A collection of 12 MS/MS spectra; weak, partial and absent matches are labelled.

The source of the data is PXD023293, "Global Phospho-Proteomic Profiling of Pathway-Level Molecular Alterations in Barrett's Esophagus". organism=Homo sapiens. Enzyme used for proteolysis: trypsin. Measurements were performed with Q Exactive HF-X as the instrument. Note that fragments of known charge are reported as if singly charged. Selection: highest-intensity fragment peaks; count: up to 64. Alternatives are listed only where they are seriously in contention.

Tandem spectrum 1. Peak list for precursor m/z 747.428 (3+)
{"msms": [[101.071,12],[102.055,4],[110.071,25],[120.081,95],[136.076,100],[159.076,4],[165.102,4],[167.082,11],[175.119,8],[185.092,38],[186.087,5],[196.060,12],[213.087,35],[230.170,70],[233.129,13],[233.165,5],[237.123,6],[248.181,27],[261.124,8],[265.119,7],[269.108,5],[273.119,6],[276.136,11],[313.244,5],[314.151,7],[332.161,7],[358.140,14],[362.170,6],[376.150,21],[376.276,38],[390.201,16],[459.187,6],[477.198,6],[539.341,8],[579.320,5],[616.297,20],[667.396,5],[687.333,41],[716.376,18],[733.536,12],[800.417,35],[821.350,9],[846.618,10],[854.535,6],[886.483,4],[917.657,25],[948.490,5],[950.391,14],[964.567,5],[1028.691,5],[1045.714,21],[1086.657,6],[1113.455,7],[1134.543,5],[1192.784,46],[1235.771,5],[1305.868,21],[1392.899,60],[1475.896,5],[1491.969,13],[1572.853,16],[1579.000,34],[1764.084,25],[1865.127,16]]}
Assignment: DPYTGQSVSLFQALK[TMT6plex]K[TMT6plex]
P(correct): 99%
Theoretical neutral mass: 2239.2618 Da
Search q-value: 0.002
Ion assignments:
376.276 y1
733.536 y2
846.618 y3
917.657 y4
1045.714 y5
1192.784 y6
1305.868 y7
1392.899 y8
1491.969 y9
1579.000 y10
1764.084 y12
1865.127 y13
213.087 b2
376.150 b3
477.198 b4
1028.691 y5-NH3
358.140 b3-H2O
459.187 b4-H2O
185.092 a2
159.076 int. TG
186.087 int. GQ
233.129 int. PY-CO
237.123 int. YT-CO
261.124 int. PY
265.119 int. YT
273.119 int. GQS
276.136 int. FQ
362.170 int. PYT
101.071 imm. Q
120.081 imm. F
136.076 imm. Y
230.170 whole tag

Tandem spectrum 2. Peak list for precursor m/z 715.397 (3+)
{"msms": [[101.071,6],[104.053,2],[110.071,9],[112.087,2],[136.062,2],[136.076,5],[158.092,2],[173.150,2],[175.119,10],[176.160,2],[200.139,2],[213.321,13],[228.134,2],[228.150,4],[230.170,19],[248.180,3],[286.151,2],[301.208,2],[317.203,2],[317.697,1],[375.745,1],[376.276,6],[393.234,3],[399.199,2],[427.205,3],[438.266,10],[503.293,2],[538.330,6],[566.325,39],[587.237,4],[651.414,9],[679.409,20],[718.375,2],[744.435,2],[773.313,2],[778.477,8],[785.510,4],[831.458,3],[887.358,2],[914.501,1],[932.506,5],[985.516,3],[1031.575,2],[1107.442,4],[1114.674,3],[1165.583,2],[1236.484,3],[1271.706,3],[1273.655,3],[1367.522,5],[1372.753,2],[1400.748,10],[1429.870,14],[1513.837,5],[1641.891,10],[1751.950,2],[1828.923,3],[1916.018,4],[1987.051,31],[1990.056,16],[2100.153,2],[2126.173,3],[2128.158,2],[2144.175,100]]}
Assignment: [TMT6plex]-YQTK[TMT6plex]YEELQVTAGR
P(correct): 85%
Theoretical neutral mass: 2143.1679 Da
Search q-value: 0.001
Ion assignments:
175.119 y1
503.293 y5
744.435 y7
1165.583 y10
1751.950 y13
393.234 b1
1271.706 b6
1400.748 b7
1513.837 b8
1641.891 b9
158.092 y1-NH3
286.151 y3-NH3
1372.753 a7
2144.175 precursor
101.071 imm. Q
112.087 imm. R-NH3
136.076 imm. Y
230.170 whole tag

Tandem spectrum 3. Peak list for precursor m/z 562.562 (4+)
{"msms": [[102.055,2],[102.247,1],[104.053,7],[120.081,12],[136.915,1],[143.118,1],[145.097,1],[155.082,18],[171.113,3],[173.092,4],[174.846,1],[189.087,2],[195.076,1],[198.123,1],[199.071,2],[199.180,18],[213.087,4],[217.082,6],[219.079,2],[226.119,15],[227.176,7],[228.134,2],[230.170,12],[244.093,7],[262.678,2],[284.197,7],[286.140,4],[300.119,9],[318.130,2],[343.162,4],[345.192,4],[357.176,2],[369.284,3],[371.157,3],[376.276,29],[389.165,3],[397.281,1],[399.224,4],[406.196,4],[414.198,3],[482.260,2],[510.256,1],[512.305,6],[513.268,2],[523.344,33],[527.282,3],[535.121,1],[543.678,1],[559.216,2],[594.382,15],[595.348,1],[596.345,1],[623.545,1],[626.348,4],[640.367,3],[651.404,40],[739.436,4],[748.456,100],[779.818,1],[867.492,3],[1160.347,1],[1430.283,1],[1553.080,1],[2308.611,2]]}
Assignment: IIGLDQVAGMSETALPGAFK[TMT6plex]
P(correct): 99%
Theoretical neutral mass: 2246.2183 Da
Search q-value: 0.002
Ion assignments:
376.276 y1
523.344 y2
594.382 y3
651.404 y4
748.456 y5
227.176 b2
284.197 b3
397.281 b4
512.305 b5
640.367 b6
739.436 b7
867.492 b9
199.180 a2
369.284 a4
143.118 int. IG-CO
145.097 int. TA-CO
155.082 int. PG
171.113 int. IG
173.092 int. TA
189.087 int. SE-CO
199.071 int. SE-H2O
217.082 int. SE
219.079 int. MS
226.119 int. PGA
228.134 int. QV
244.093 int. DQ
286.140 int. GLD
300.119 int. SET-H2O
318.130 int. SET
343.162 int. DQV
357.176 int. LDQ
389.165 int. SETA
399.224 int. IGLD
414.198 int. GLDQ
102.055 imm. E
104.053 imm. M
120.081 imm. F
230.170 whole tag

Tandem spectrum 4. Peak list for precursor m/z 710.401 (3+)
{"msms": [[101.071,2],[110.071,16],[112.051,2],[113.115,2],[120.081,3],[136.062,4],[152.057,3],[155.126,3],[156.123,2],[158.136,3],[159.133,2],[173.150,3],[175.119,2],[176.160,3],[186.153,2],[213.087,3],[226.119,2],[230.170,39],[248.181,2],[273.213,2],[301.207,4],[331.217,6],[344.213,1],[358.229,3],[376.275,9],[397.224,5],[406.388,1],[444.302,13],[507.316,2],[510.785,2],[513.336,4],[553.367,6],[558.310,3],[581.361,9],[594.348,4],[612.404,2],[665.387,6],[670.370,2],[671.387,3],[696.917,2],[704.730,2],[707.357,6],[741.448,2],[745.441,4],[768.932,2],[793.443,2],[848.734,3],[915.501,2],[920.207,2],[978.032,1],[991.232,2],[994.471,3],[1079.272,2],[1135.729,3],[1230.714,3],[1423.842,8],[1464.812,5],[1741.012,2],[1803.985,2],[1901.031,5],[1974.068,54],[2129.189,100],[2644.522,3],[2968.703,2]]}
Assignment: [TMT6plex]-AQYDASELK[TMT6plex]ASMK[TMT6plex]
P(correct): 90%
Theoretical neutral mass: 2128.1807 Da
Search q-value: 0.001
Ion assignments:
376.275 y1
507.316 y2
594.348 y3
665.387 y4
1135.729 y6
301.207 b1
707.357 b4
994.471 b7
1464.812 b9
273.213 a1
704.730 precursor-NH3³⁺
2129.189 precursor
101.071 imm. Q
230.170 whole tag

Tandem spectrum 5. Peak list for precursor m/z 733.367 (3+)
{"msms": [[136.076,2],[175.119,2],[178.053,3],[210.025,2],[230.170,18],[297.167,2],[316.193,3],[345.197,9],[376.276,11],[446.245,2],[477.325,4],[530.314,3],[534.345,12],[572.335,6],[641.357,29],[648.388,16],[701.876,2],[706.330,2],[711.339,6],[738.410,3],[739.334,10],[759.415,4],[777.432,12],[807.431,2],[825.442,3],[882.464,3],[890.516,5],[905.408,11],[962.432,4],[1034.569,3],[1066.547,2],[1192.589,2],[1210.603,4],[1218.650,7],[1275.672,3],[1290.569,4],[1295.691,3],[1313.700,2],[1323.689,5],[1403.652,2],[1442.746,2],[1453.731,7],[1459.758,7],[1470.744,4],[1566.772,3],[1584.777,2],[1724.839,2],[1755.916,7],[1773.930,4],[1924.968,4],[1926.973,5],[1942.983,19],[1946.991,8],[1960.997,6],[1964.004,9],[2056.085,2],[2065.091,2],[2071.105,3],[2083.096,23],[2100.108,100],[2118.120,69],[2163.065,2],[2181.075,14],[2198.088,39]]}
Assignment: [TMT6plex]-DARS[Phospho]PSGPSGSLENGTK[TMT6plex]
P(correct): 95%
Theoretical neutral mass: 2197.0782 Da
Ion assignments:
376.276 y1
477.325 y2
534.345 y3
648.388 y4
777.432 y5
890.516 y6
1034.569 y8
1218.650 y10
1275.672 y11
1459.758 y13
345.197 b1
572.335 b3
739.334 b4
711.339 b12²⁺
759.415 y5-H2O
1755.916 y16-H3PO4
641.357 b4-H3PO4
738.410 b5-H3PO4
825.442 b6-H3PO4
905.408 b6-H2O
882.464 b7-H3PO4
962.432 b7-H2O
1066.547 b9-H3PO4
1210.603 b11-H3PO4
1290.569 b11-H2O
1323.689 b12-H3PO4
1403.652 b12-H2O
1566.772 b14-H3PO4
1724.839 b16-H3PO4
2198.088 precursor
230.170 whole tag

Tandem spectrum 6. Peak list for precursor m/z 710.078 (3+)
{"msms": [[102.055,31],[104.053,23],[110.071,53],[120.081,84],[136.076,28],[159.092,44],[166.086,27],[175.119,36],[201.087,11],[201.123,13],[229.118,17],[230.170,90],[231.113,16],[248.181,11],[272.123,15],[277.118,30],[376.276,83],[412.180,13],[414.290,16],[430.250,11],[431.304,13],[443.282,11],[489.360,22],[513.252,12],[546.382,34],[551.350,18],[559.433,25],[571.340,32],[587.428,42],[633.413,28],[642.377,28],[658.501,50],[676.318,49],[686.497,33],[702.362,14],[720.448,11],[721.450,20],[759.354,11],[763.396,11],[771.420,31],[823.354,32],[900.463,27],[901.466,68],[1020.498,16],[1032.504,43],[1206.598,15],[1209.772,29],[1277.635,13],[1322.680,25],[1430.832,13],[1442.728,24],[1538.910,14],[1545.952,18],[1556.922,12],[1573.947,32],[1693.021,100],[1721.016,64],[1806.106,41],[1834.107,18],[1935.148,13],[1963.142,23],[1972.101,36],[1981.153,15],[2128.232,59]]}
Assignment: [TMT6plex]-K[TMT6plex]VPTVSRPYSFIEF
P(correct): 50%
Ion assignments:
166.086 y1
1442.728 y12
587.428 b1
686.497 b2
1573.947 b10
1721.016 b11
1834.107 b12
1963.142 b13
277.118 y2-H2O
1209.772 b7-NH3
1556.922 b10-NH3
559.433 a1
658.501 a2
1545.952 a10
1693.021 a11
1806.106 a12
1935.148 a13
2128.232 precursor
102.055 imm. E
120.081 imm. F
136.076 imm. Y
230.170 whole tag

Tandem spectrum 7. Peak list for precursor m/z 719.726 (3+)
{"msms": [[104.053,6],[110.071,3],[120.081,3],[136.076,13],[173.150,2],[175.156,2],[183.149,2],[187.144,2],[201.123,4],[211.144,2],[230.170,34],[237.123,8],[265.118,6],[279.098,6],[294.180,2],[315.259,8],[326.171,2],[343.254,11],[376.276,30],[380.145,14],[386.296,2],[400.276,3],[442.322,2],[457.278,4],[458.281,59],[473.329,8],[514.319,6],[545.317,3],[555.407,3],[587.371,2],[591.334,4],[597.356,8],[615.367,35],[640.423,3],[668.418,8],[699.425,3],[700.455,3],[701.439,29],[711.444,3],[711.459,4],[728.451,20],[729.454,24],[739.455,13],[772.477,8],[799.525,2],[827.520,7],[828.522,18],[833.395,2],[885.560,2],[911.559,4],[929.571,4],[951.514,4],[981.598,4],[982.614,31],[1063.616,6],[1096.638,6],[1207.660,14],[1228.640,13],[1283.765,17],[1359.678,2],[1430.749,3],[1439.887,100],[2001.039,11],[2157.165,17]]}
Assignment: [TMT6plex]-GINTLVTYDMVPEPK[TMT6plex] and a sodium ion in place of a proton (+21.982 Da), position not fixed by the fragments
P(correct): 90%
Ion assignments:
376.276 y1
473.329 y2
699.425 y4
400.276 b2
514.319 b3
615.367 b4
728.451 b5
827.520 b6
1228.640 b9
1359.678 b10
597.356 b4-H2O
587.371 a4
700.455 a5
799.525 a6
2157.165 precursor
326.171 int. VPE
104.053 imm. M
136.076 imm. Y
230.170 whole tag

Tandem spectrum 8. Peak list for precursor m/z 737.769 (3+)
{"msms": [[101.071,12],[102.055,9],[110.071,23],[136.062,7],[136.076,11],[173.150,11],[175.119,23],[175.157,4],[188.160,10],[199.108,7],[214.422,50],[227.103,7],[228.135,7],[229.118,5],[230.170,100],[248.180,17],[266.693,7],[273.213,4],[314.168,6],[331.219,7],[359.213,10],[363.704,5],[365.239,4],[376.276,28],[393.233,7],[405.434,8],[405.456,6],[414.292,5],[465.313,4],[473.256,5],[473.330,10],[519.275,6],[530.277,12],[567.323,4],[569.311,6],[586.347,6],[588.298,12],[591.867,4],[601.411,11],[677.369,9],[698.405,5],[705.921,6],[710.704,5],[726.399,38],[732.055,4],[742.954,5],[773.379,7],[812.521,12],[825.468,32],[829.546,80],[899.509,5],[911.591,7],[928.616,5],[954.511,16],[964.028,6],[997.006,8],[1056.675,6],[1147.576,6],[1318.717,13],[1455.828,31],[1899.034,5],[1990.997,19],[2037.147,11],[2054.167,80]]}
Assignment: [TMT6plex]-ENGPVVETVQVPLSK[TMT6plex]R picked at isotope +1
P(correct): 99%
Theoretical neutral mass: 2209.2836 Da
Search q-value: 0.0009
Ion assignments:
175.119 y1
266.693 y2²⁺
829.546 y5
928.616 y6
1056.675 y7
742.954 y11²⁺
359.213 b1
473.256 b2
530.277 b3
726.399 b5
825.468 b6
954.511 b7
812.521 y5-NH3
911.591 y6-NH3
331.219 a1
698.405 a5
101.071 imm. Q
102.055 imm. E
230.170 whole tag

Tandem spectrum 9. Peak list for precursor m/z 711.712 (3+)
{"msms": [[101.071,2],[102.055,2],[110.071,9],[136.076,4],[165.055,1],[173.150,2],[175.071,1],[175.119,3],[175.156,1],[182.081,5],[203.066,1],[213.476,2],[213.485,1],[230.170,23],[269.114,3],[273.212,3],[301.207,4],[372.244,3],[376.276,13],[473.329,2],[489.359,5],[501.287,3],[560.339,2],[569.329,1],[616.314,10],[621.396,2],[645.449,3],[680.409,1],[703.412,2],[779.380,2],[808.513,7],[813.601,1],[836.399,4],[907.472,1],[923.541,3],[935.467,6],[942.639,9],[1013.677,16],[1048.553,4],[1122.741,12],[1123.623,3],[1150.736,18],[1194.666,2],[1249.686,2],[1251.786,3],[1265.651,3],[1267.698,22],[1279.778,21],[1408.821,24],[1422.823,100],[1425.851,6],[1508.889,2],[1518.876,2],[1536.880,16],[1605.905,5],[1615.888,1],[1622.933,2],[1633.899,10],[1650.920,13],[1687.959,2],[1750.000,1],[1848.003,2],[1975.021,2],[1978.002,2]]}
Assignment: [TMT6plex]-K[TMT6plex]LLEAHEEQNVDSY
P(correct): 99%
Theoretical neutral mass: 2132.1155 Da
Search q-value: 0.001
Ion assignments:
182.081 y1
269.114 y2
813.601 b3
942.639 b4
1013.677 b5
1150.736 b6
1279.778 b7
1408.821 b8
1536.880 b9
1650.920 b10
1750.000 b11
1518.876 b9-H2O
1633.899 b10-NH3
1848.003 b12-NH3
1122.741 a6
1251.786 a7
1508.889 a9
1622.933 a10
101.071 imm. Q
102.055 imm. E
110.071 imm. H
136.076 imm. Y
230.170 whole tag

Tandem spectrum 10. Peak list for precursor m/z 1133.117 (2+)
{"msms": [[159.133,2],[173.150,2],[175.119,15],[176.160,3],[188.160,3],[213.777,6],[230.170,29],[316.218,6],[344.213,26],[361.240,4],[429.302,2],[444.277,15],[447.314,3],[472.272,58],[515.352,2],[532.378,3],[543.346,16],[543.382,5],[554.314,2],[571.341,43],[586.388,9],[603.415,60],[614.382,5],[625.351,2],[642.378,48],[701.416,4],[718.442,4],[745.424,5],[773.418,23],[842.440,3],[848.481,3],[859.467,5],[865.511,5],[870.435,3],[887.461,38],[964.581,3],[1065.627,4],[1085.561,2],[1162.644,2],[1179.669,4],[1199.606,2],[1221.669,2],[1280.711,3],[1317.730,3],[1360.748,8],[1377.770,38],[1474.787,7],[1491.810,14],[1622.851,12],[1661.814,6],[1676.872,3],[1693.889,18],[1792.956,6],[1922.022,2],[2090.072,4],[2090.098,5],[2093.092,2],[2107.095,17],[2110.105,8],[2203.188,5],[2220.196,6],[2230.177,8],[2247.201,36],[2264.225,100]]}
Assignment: [TMT6plex]-NQVAMNPTNTVFDAK[TMT6plex]R picked at isotope +1
P(correct): 99%
Theoretical neutral mass: 2263.2149 Da
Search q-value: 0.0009
Ion assignments:
175.119 y1
532.378 y2
603.415 y3
718.442 y4
865.511 y5
964.581 y6
1065.627 y7
1179.669 y8
1280.711 y9
1377.770 y10
1491.810 y11
1622.851 y12
1693.889 y13
1792.956 y14
344.213 b1
472.272 b2
571.341 b3
642.378 b4
773.418 b5
887.461 b6
1085.561 b8
1199.606 b9
1661.814 b13
2090.098 b15
515.352 y2-NH3
586.388 y3-NH3
701.416 y4-NH3
848.481 y5-NH3
1162.644 y8-NH3
1360.748 y10-NH3
1474.787 y11-NH3
1676.872 y13-NH3
554.314 b3-NH3
625.351 b4-NH3
870.435 b6-NH3
316.218 a1
444.277 a2
543.346 a3
614.382 a4
745.424 a5
859.467 a6
2264.225 precursor
429.302 int. AK[TMT6plex]
230.170 whole tag

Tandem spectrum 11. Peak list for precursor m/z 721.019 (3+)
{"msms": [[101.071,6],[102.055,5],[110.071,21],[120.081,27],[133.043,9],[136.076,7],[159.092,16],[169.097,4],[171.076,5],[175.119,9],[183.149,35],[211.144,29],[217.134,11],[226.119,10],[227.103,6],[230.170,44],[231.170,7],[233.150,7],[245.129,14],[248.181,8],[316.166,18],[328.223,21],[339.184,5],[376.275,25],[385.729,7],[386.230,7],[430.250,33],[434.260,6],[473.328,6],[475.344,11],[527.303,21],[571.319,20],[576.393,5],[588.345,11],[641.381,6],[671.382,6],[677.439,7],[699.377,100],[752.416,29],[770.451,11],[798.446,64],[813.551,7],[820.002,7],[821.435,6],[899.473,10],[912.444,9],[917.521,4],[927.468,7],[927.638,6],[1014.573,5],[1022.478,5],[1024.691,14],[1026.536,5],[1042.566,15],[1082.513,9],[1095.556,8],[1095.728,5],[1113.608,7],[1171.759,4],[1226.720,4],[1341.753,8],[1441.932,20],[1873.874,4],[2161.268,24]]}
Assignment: [TMT6plex]-AEPPQC[Carbamidomethyl]TSLAWSADGQTL
P(correct): 85%
Theoretical neutral mass: 2160.0360 Da
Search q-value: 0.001
Ion assignments:
233.150 y2
430.250 b2
527.303 b3
752.416 b5
912.444 b6
1082.513 b8-H2O
101.071 imm. Q
102.055 imm. E
133.043 imm. C(cam)
159.092 imm. W
230.170 whole tag

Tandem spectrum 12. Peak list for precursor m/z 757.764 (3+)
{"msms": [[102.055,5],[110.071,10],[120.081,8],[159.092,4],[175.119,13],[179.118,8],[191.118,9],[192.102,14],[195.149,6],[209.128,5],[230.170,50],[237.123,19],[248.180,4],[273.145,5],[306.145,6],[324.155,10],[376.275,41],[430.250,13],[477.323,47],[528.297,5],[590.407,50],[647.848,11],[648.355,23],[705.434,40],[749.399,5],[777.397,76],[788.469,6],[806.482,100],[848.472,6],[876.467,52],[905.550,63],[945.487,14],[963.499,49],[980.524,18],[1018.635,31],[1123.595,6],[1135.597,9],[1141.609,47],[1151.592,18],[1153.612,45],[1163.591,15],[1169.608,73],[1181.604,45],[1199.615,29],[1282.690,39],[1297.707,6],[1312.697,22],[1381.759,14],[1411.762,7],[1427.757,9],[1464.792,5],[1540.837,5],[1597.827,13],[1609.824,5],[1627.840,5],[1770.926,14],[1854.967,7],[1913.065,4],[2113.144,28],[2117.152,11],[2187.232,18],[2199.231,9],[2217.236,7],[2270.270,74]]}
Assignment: [TMT6plex]-EGTK[TMT6plex]FYNELTEILVR picked at isotope +1
P(correct): 30%
Other candidates: [TMT6plex]-ANSNLVLQADRSLIDRTR (10%)
Ion assignments for the leading candidate:
175.119 y1
1427.757 b8
1540.837 b9
1770.926 b11
2270.270 precursor
102.055 imm. E
120.081 imm. F
230.170 whole tag